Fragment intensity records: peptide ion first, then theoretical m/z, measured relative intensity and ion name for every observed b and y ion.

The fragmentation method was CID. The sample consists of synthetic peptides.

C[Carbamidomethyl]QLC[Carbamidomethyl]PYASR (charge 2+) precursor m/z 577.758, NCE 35
MZ = 175.119, y = 85, ion = y(1)
MZ = 248.629, y = 8, ion = y(4)^2+
MZ = 262.151, y = 146, ion = y(2)
MZ = 289.096, y = 365, ion = b(2)
MZ = 297.156, y = 9, ion = y(5)^2+
MZ = 333.188, y = 108, ion = y(3)
MZ = 377.171, y = 33, ion = y(6)^2+
MZ = 402.181, y = 455, ion = b(3)
MZ = 496.251, y = 96, ion = y(4)
MZ = 497.742, y = 47, ion = y(8)^2+
MZ = 562.211, y = 499, ion = b(4)
MZ = 593.304, y = 999, ion = y(5)
MZ = 659.264, y = 27, ion = b(5)
MZ = 753.335, y = 844, ion = y(6)
MZ = 822.327, y = 43, ion = b(6)
MZ = 866.419, y = 739, ion = y(7)
MZ = 893.364, y = 92, ion = b(7)
MZ = 980.396, y = 78, ion = b(8)

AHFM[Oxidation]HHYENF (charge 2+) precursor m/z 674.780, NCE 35
MZ = 209.103, y = 255, ion = b(2)
MZ = 280.129, y = 176, ion = y(2)
MZ = 355.151, y = 50, ion = y(5)^2+
MZ = 356.172, y = 178, ion = b(3)
MZ = 389.166, y = 52, ion = b(6)^2+
MZ = 409.172, y = 33, ion = y(3)
MZ = 423.680, y = 17, ion = y(6)^2+
MZ = 470.698, y = 245, ion = b(7)^2+
MZ = 497.198, y = 23, ion = y(7)^2+
MZ = 503.207, y = 174, ion = b(4)
MZ = 535.219, y = 999, ion = b(8)^2+
MZ = 570.732, y = 290, ion = y(8)^2+
MZ = 572.235, y = 209, ion = y(4)
MZ = 639.261, y = 784, ion = y(9)^2+
MZ = 640.266, y = 443, ion = b(5)
MZ = 709.294, y = 306, ion = y(5)
MZ = 777.325, y = 362, ion = b(6)
MZ = 846.353, y = 127, ion = y(6)
MZ = 940.388, y = 553, ion = b(7)
MZ = 993.388, y = 191, ion = y(7)
MZ = 1069.431, y = 417, ion = b(8)
MZ = 1140.457, y = 595, ion = y(8)
MZ = 1183.474, y = 21, ion = b(9)

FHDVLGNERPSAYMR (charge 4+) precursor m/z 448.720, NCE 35
MZ = 143.071, y = 1, ion = b(2)^2+
MZ = 153.583, y = 1, ion = y(2)^2+
MZ = 175.119, y = 3, ion = y(1)
MZ = 200.584, y = 1, ion = b(3)^2+
MZ = 235.115, y = 35, ion = y(3)^2+
MZ = 250.119, y = 3, ion = b(4)^2+
MZ = 270.634, y = 21, ion = y(4)^2+
MZ = 285.135, y = 12, ion = b(2)
MZ = 294.153, y = 1, ion = y(7)^3+
MZ = 306.661, y = 151, ion = b(5)^2+
MZ = 314.150, y = 1, ion = y(5)^2+
MZ = 335.171, y = 80, ion = b(6)^2+
MZ = 337.168, y = 3, ion = y(8)^3+
MZ = 356.846, y = 8, ion = b(9)^3+
MZ = 375.182, y = 178, ion = y(9)^3+
MZ = 392.193, y = 18, ion = b(7)^2+
MZ = 394.189, y = 352, ion = y(10)^3+
MZ = 400.162, y = 15, ion = b(3)
MZ = 418.207, y = 7, ion = b(11)^3+
MZ = 431.884, y = 81, ion = y(11)^3+
MZ = 440.727, y = 90, ion = y(7)^2+
MZ = 456.714, y = 14, ion = b(8)^2+
MZ = 469.223, y = 55, ion = y(3)
MZ = 496.241, y = 14, ion = b(13)^3+
MZ = 499.230, y = 280, ion = b(4)
MZ = 505.248, y = 153, ion = y(8)^2+
MZ = 534.765, y = 14, ion = b(9)^2+
MZ = 540.260, y = 8, ion = y(4)
MZ = 548.935, y = 4, ion = y(14)^3+
MZ = 562.269, y = 244, ion = y(9)^2+
MZ = 583.291, y = 78, ion = b(10)^2+
MZ = 590.780, y = 999, ion = y(10)^2+
MZ = 612.314, y = 144, ion = b(5)
MZ = 626.807, y = 27, ion = b(11)^2+
MZ = 627.292, y = 27, ion = y(5)
MZ = 647.322, y = 11, ion = y(11)^2+
MZ = 662.326, y = 100, ion = b(12)^2+
MZ = 669.336, y = 59, ion = b(6)
MZ = 724.345, y = 4, ion = y(6)
MZ = 743.857, y = 6, ion = b(13)^2+
MZ = 754.370, y = 1, ion = y(13)^2+
MZ = 783.378, y = 5, ion = b(7)
MZ = 822.899, y = 1, ion = y(14)^2+
MZ = 1068.522, y = 1, ion = b(9)

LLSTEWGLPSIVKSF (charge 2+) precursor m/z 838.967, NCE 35
MZ = 227.175, y = 1, ion = b(2)
MZ = 253.118, y = 16, ion = y(2)
MZ = 314.207, y = 14, ion = b(3)
MZ = 381.213, y = 179, ion = y(3)
MZ = 389.229, y = 1, ion = y(7)^2+
MZ = 415.255, y = 4, ion = b(4)
MZ = 474.282, y = 2, ion = y(9)^2+
MZ = 480.282, y = 138, ion = y(4)
MZ = 544.298, y = 46, ion = b(5)
MZ = 567.321, y = 16, ion = y(10)^2+
MZ = 593.366, y = 39, ion = y(5)
MZ = 631.843, y = 6, ion = y(11)^2+
MZ = 680.398, y = 32, ion = y(6)
MZ = 682.366, y = 26, ion = y(12)^2+
MZ = 725.882, y = 92, ion = y(13)^2+
MZ = 730.377, y = 69, ion = b(6)
MZ = 756.427, y = 103, ion = b(14)^2+
MZ = 777.451, y = 999, ion = y(7)
MZ = 782.424, y = 49, ion = y(14)^2+
MZ = 787.398, y = 97, ion = b(7)
MZ = 890.535, y = 87, ion = y(8)
MZ = 900.483, y = 266, ion = b(8)
MZ = 947.556, y = 318, ion = y(9)
MZ = 997.535, y = 14, ion = b(9)
MZ = 1084.567, y = 30, ion = b(10)
MZ = 1133.635, y = 274, ion = y(10)
MZ = 1197.651, y = 89, ion = b(11)
MZ = 1262.678, y = 50, ion = y(11)
MZ = 1296.720, y = 185, ion = b(12)
MZ = 1363.726, y = 49, ion = y(12)
MZ = 1424.815, y = 26, ion = b(13)
MZ = 1450.758, y = 98, ion = y(13)
MZ = 1511.847, y = 2, ion = b(14)
MZ = 1563.842, y = 1, ion = y(14)

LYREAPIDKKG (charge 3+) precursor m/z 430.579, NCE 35
MZ = 166.618, y = 70, ion = y(3)^2+
MZ = 204.134, y = 179, ion = y(2)
MZ = 217.132, y = 6, ion = b(3)^2+
MZ = 224.132, y = 24, ion = y(4)^2+
MZ = 277.155, y = 25, ion = b(2)
MZ = 280.674, y = 21, ion = y(5)^2+
MZ = 281.653, y = 16, ion = b(4)^2+
MZ = 317.171, y = 172, ion = b(5)^2+
MZ = 329.200, y = 979, ion = y(6)^2+
MZ = 332.229, y = 294, ion = y(3)
MZ = 364.719, y = 408, ion = y(7)^2+
MZ = 365.698, y = 877, ion = b(6)^2+
MZ = 422.240, y = 23, ion = b(7)^2+
MZ = 433.256, y = 9, ion = b(3)
MZ = 447.256, y = 572, ion = y(4)
MZ = 479.753, y = 119, ion = b(8)^2+
MZ = 507.291, y = 257, ion = y(9)^2+
MZ = 560.340, y = 374, ion = y(5)
MZ = 562.298, y = 361, ion = b(4)
MZ = 588.822, y = 341, ion = y(10)^2+
MZ = 607.848, y = 56, ion = b(10)^2+
MZ = 633.336, y = 999, ion = b(5)
MZ = 657.393, y = 472, ion = y(6)
MZ = 728.430, y = 11, ion = y(7)
MZ = 730.388, y = 37, ion = b(6)
MZ = 843.472, y = 34, ion = b(7)
MZ = 857.473, y = 2, ion = y(8)
MZ = 958.499, y = 79, ion = b(8)
MZ = 1086.594, y = 4, ion = b(9)

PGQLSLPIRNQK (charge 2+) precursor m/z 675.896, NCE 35
MZ = 275.171, y = 8, ion = y(2)
MZ = 283.140, y = 341, ion = b(3)
MZ = 378.230, y = 13, ion = y(6)^2+
MZ = 389.214, y = 32, ion = y(3)
MZ = 396.224, y = 145, ion = b(4)
MZ = 434.772, y = 5, ion = y(7)^2+
MZ = 478.288, y = 6, ion = y(8)^2+
MZ = 483.256, y = 61, ion = b(5)
MZ = 534.830, y = 25, ion = y(9)^2+
MZ = 538.814, y = 17, ion = b(10)^2+
MZ = 545.315, y = 125, ion = y(4)
MZ = 596.340, y = 96, ion = b(6)
MZ = 598.859, y = 86, ion = y(10)^2+
MZ = 627.370, y = 268, ion = y(11)^2+
MZ = 658.399, y = 171, ion = y(5)
MZ = 693.393, y = 12, ion = b(7)
MZ = 755.452, y = 999, ion = y(6)
MZ = 806.477, y = 30, ion = b(8)
MZ = 868.536, y = 216, ion = y(7)
MZ = 955.568, y = 387, ion = y(8)
MZ = 962.578, y = 70, ion = b(9)
MZ = 1068.652, y = 122, ion = y(9)
MZ = 1076.621, y = 41, ion = b(10)
MZ = 1196.711, y = 6, ion = y(10)
MZ = 1204.680, y = 37, ion = b(11)
MZ = 1253.732, y = 10, ion = y(11)

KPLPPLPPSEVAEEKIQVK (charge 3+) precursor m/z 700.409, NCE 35
MZ = 218.650, y = 1, ion = b(4)^2+
MZ = 226.155, y = 18, ion = b(2)
MZ = 244.166, y = 1, ion = y(4)^2+
MZ = 246.181, y = 7, ion = y(2)
MZ = 267.176, y = 1, ion = b(5)^2+
MZ = 308.213, y = 18, ion = y(5)^2+
MZ = 323.718, y = 2, ion = b(6)^2+
MZ = 339.239, y = 44, ion = b(3)
MZ = 372.244, y = 9, ion = b(7)^2+
MZ = 372.734, y = 9, ion = y(6)^2+
MZ = 374.240, y = 14, ion = y(3)
MZ = 420.771, y = 2, ion = b(8)^2+
MZ = 436.292, y = 9, ion = b(4)
MZ = 437.256, y = 12, ion = y(7)^2+
MZ = 464.287, y = 2, ion = b(9)^2+
MZ = 472.774, y = 35, ion = y(8)^2+
MZ = 487.324, y = 32, ion = y(4)
MZ = 522.308, y = 46, ion = y(9)^2+
MZ = 528.808, y = 11, ion = b(10)^2+
MZ = 533.345, y = 5, ion = b(5)
MZ = 578.342, y = 48, ion = b(11)^2+
MZ = 586.830, y = 13, ion = y(10)^2+
MZ = 613.861, y = 35, ion = b(12)^2+
MZ = 615.419, y = 43, ion = y(5)
MZ = 630.346, y = 5, ion = y(11)^2+
MZ = 646.429, y = 72, ion = b(6)
MZ = 678.872, y = 74, ion = y(12)^2+
MZ = 727.398, y = 173, ion = y(13)^2+
MZ = 742.903, y = 19, ion = b(14)^2+
MZ = 743.481, y = 22, ion = b(7)
MZ = 744.461, y = 47, ion = y(6)
MZ = 783.940, y = 10, ion = y(14)^2+
MZ = 832.467, y = 76, ion = y(15)^2+
MZ = 840.534, y = 5, ion = b(8)
MZ = 863.493, y = 40, ion = b(16)^2+
MZ = 873.504, y = 59, ion = y(7)
MZ = 880.993, y = 999, ion = y(16)^2+
MZ = 927.522, y = 68, ion = b(17)^2+
MZ = 927.566, y = 68, ion = b(9)
MZ = 937.535, y = 168, ion = y(17)^2+
MZ = 944.541, y = 69, ion = y(8)
MZ = 977.056, y = 88, ion = b(18)^2+
MZ = 986.062, y = 83, ion = y(18)^2+
MZ = 1043.609, y = 18, ion = y(9)
MZ = 1056.609, y = 34, ion = b(10)
MZ = 1155.677, y = 13, ion = b(11)
MZ = 1172.652, y = 3, ion = y(10)
MZ = 1226.714, y = 12, ion = b(12)
MZ = 1259.684, y = 5, ion = y(11)
MZ = 1355.757, y = 9, ion = b(13)
MZ = 1356.737, y = 14, ion = y(12)
MZ = 1453.790, y = 21, ion = y(13)
MZ = 1484.800, y = 8, ion = b(14)
MZ = 1566.874, y = 1, ion = y(14)
MZ = 1663.927, y = 3, ion = y(15)

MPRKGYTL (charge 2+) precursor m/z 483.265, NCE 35
MZ = 229.101, y = 43, ion = b(2)
MZ = 233.150, y = 219, ion = y(2)
MZ = 257.152, y = 1, ion = b(4)^2+
MZ = 285.663, y = 7, ion = b(5)^2+
MZ = 291.168, y = 4, ion = y(5)^2+
MZ = 367.194, y = 173, ion = b(6)^2+
MZ = 369.219, y = 34, ion = y(6)^2+
MZ = 385.202, y = 53, ion = b(3)
MZ = 396.213, y = 149, ion = y(3)
MZ = 417.718, y = 999, ion = b(7)^2+
MZ = 417.745, y = 999, ion = y(7)^2+
MZ = 513.297, y = 100, ion = b(4)
MZ = 570.318, y = 78, ion = b(5)
MZ = 581.329, y = 117, ion = y(5)
MZ = 733.381, y = 437, ion = b(6)
MZ = 737.430, y = 92, ion = y(6)
MZ = 834.429, y = 373, ion = b(7)
MZ = 834.483, y = 373, ion = y(7)

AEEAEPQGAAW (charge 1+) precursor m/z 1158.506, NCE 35
MZ = 330.130, y = 2, ion = b(3)
MZ = 401.167, y = 7, ion = b(4)
MZ = 404.193, y = 3, ion = y(4)
MZ = 530.209, y = 24, ion = b(5)
MZ = 532.251, y = 6, ion = y(5)
MZ = 627.262, y = 7, ion = b(6)
MZ = 629.304, y = 978, ion = y(6)
MZ = 755.321, y = 71, ion = b(7)
MZ = 758.347, y = 60, ion = y(7)
MZ = 812.342, y = 71, ion = b(8)
MZ = 829.384, y = 22, ion = y(8)
MZ = 883.379, y = 585, ion = b(9)
MZ = 954.416, y = 999, ion = b(10)
MZ = 958.427, y = 35, ion = y(9)
MZ = 1087.469, y = 1, ion = y(10)

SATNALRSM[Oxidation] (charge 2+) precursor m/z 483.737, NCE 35
MZ = 159.076, y = 50, ion = b(2)
MZ = 166.053, y = 102, ion = y(1)
MZ = 253.085, y = 380, ion = y(2)
MZ = 260.124, y = 93, ion = b(3)
MZ = 297.157, y = 11, ion = y(5)^2+
MZ = 354.179, y = 29, ion = y(6)^2+
MZ = 374.167, y = 46, ion = b(4)
MZ = 401.214, y = 48, ion = b(8)^2+
MZ = 404.703, y = 938, ion = y(7)^2+
MZ = 409.186, y = 662, ion = y(3)
MZ = 440.221, y = 39, ion = y(8)^2+
MZ = 445.204, y = 399, ion = b(5)
MZ = 522.270, y = 999, ion = y(4)
MZ = 558.288, y = 185, ion = b(6)
MZ = 593.308, y = 336, ion = y(5)
MZ = 707.350, y = 270, ion = y(6)
MZ = 714.389, y = 458, ion = b(7)
MZ = 801.421, y = 130, ion = b(8)
MZ = 808.398, y = 161, ion = y(7)
MZ = 879.435, y = 1, ion = y(8)

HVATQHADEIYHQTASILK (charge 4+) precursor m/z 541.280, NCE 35
MZ = 187.144, y = 9, ion = y(3)^2+
MZ = 225.450, y = 11, ion = b(6)^3+
MZ = 237.135, y = 282, ion = b(2)
MZ = 249.130, y = 16, ion = b(7)^3+
MZ = 260.197, y = 101, ion = y(2)
MZ = 266.179, y = 44, ion = y(5)^2+
MZ = 269.143, y = 15, ion = b(5)^2+
MZ = 299.843, y = 8, ion = y(8)^3+
MZ = 308.172, y = 22, ion = b(3)
MZ = 316.703, y = 14, ion = y(6)^2+
MZ = 330.486, y = 12, ion = b(9)^3+
MZ = 337.672, y = 462, ion = b(6)^2+
MZ = 354.198, y = 26, ion = y(9)^3+
MZ = 368.181, y = 11, ion = b(10)^3+
MZ = 373.191, y = 347, ion = b(7)^2+
MZ = 373.281, y = 347, ion = y(3)
MZ = 380.732, y = 48, ion = y(7)^2+
MZ = 409.219, y = 78, ion = b(4)
MZ = 430.704, y = 92, ion = b(8)^2+
MZ = 434.907, y = 39, ion = y(11)^3+
MZ = 449.261, y = 219, ion = y(8)^2+
MZ = 460.313, y = 64, ion = y(4)
MZ = 468.221, y = 377, ion = b(12)^3+
MZ = 495.225, y = 430, ion = b(9)^2+
MZ = 496.928, y = 84, ion = y(13)^3+
MZ = 510.908, y = 529, ion = b(13)^3+
MZ = 530.793, y = 138, ion = y(9)^2+
MZ = 531.350, y = 169, ion = y(5)
MZ = 537.278, y = 20, ion = b(5)
MZ = 542.614, y = 4, ion = y(14)^3+
MZ = 551.767, y = 143, ion = b(10)^2+
MZ = 568.269, y = 113, ion = b(15)^3+
MZ = 585.300, y = 141, ion = y(15)^3+
MZ = 587.335, y = 169, ion = y(10)^2+
MZ = 597.280, y = 354, ion = b(16)^3+
MZ = 632.398, y = 418, ion = y(6)
MZ = 633.299, y = 501, ion = b(11)^2+
MZ = 642.662, y = 435, ion = y(17)^3+
MZ = 651.856, y = 107, ion = y(11)^2+
MZ = 672.669, y = 51, ion = b(18)^3+
MZ = 674.337, y = 63, ion = b(6)
MZ = 675.685, y = 708, ion = y(18)^3+
MZ = 701.829, y = 356, ion = b(12)^2+
MZ = 709.370, y = 711, ion = y(12)^2+
MZ = 744.888, y = 999, ion = y(13)^2+
MZ = 745.374, y = 999, ion = b(7)
MZ = 760.456, y = 302, ion = y(7)
MZ = 765.858, y = 52, ion = b(13)^2+
MZ = 813.418, y = 217, ion = y(14)^2+
MZ = 816.382, y = 25, ion = b(14)^2+
MZ = 851.900, y = 56, ion = b(15)^2+
MZ = 860.401, y = 28, ion = b(8)
MZ = 877.447, y = 64, ion = y(15)^2+
MZ = 895.416, y = 202, ion = b(16)^2+
MZ = 897.515, y = 68, ion = y(8)
MZ = 951.958, y = 91, ion = b(17)^2+
MZ = 963.489, y = 2, ion = y(17)^2+
MZ = 989.444, y = 5, ion = b(9)
MZ = 1008.500, y = 5, ion = b(18)^2+
MZ = 1060.579, y = 20, ion = y(9)
MZ = 1102.528, y = 17, ion = b(10)
MZ = 1265.591, y = 41, ion = b(11)
MZ = 1488.769, y = 2, ion = y(13)

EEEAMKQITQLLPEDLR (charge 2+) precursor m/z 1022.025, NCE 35
MZ = 288.203, y = 100, ion = y(2)
MZ = 388.135, y = 16, ion = b(3)
MZ = 403.230, y = 51, ion = y(3)
MZ = 459.172, y = 19, ion = b(4)
MZ = 480.229, y = 1, ion = b(8)^2+
MZ = 492.280, y = 2, ion = y(8)^2+
MZ = 530.753, y = 3, ion = b(9)^2+
MZ = 532.273, y = 9, ion = y(4)
MZ = 590.213, y = 58, ion = b(5)
MZ = 599.346, y = 10, ion = y(10)^2+
MZ = 629.325, y = 999, ion = y(5)
MZ = 651.324, y = 5, ion = b(11)^2+
MZ = 663.375, y = 2, ion = y(11)^2+
MZ = 707.866, y = 4, ion = b(12)^2+
MZ = 718.308, y = 24, ion = b(6)
MZ = 727.422, y = 84, ion = y(12)^2+
MZ = 742.409, y = 361, ion = y(6)
MZ = 756.392, y = 3, ion = b(13)^2+
MZ = 792.943, y = 28, ion = y(13)^2+
MZ = 828.461, y = 187, ion = y(14)^2+
MZ = 846.366, y = 93, ion = b(7)
MZ = 855.493, y = 197, ion = y(7)
MZ = 878.427, y = 9, ion = b(15)^2+
MZ = 892.982, y = 138, ion = y(15)^2+
MZ = 934.969, y = 6, ion = b(16)^2+
MZ = 959.450, y = 142, ion = b(8)
MZ = 983.552, y = 134, ion = y(8)
MZ = 1060.498, y = 33, ion = b(9)
MZ = 1084.600, y = 394, ion = y(9)
MZ = 1188.557, y = 48, ion = b(10)
MZ = 1197.684, y = 255, ion = y(10)
MZ = 1301.641, y = 109, ion = b(11)
MZ = 1325.742, y = 320, ion = y(11)
MZ = 1414.725, y = 360, ion = b(12)
MZ = 1453.837, y = 92, ion = y(12)
MZ = 1511.777, y = 3, ion = b(13)
MZ = 1584.878, y = 19, ion = y(13)
MZ = 1640.820, y = 16, ion = b(14)
MZ = 1655.915, y = 4, ion = y(14)
MZ = 1755.847, y = 183, ion = b(15)
MZ = 1784.958, y = 1, ion = y(15)
MZ = 1868.931, y = 19, ion = b(16)

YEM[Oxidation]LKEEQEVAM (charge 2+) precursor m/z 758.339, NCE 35
MZ = 221.095, y = 23, ion = y(2)
MZ = 293.113, y = 22, ion = b(2)
MZ = 320.164, y = 15, ion = y(3)
MZ = 440.149, y = 41, ion = b(3)
MZ = 449.206, y = 22, ion = y(4)
MZ = 470.210, y = 2, ion = b(7)^2+
MZ = 482.226, y = 5, ion = y(8)^2+
MZ = 534.239, y = 14, ion = b(8)^2+
MZ = 538.768, y = 8, ion = y(9)^2+
MZ = 553.233, y = 63, ion = b(4)
MZ = 577.265, y = 34, ion = y(5)
MZ = 598.761, y = 240, ion = b(9)^2+
MZ = 612.286, y = 29, ion = y(10)^2+
MZ = 648.295, y = 446, ion = b(10)^2+
MZ = 676.807, y = 20, ion = y(11)^2+
MZ = 681.328, y = 109, ion = b(5)
MZ = 683.813, y = 999, ion = b(11)^2+
MZ = 706.308, y = 19, ion = y(6)
MZ = 810.370, y = 59, ion = b(6)
MZ = 835.350, y = 25, ion = y(7)
MZ = 939.413, y = 65, ion = b(7)
MZ = 963.445, y = 32, ion = y(8)
MZ = 1067.471, y = 85, ion = b(8)
MZ = 1076.529, y = 16, ion = y(9)
MZ = 1196.514, y = 101, ion = b(9)
MZ = 1223.565, y = 25, ion = y(10)
MZ = 1295.582, y = 217, ion = b(10)
MZ = 1352.607, y = 2, ion = y(11)
MZ = 1366.620, y = 15, ion = b(11)

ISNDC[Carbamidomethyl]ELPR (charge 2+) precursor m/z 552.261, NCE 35
MZ = 175.119, y = 72, ion = y(1)
MZ = 201.123, y = 144, ion = b(2)
MZ = 257.653, y = 2, ion = y(4)^2+
MZ = 272.172, y = 999, ion = y(2)
MZ = 315.166, y = 26, ion = b(3)
MZ = 337.668, y = 12, ion = y(5)^2+
MZ = 385.256, y = 333, ion = y(3)
MZ = 395.182, y = 24, ion = y(6)^2+
MZ = 430.193, y = 231, ion = b(4)
MZ = 452.203, y = 471, ion = y(7)^2+
MZ = 495.719, y = 367, ion = y(8)^2+
MZ = 514.298, y = 210, ion = y(4)
MZ = 590.224, y = 40, ion = b(5)
MZ = 674.329, y = 508, ion = y(5)
MZ = 719.266, y = 146, ion = b(6)
MZ = 789.356, y = 311, ion = y(6)
MZ = 832.351, y = 315, ion = b(7)
MZ = 903.399, y = 764, ion = y(7)
MZ = 929.403, y = 33, ion = b(8)
MZ = 990.431, y = 432, ion = y(8)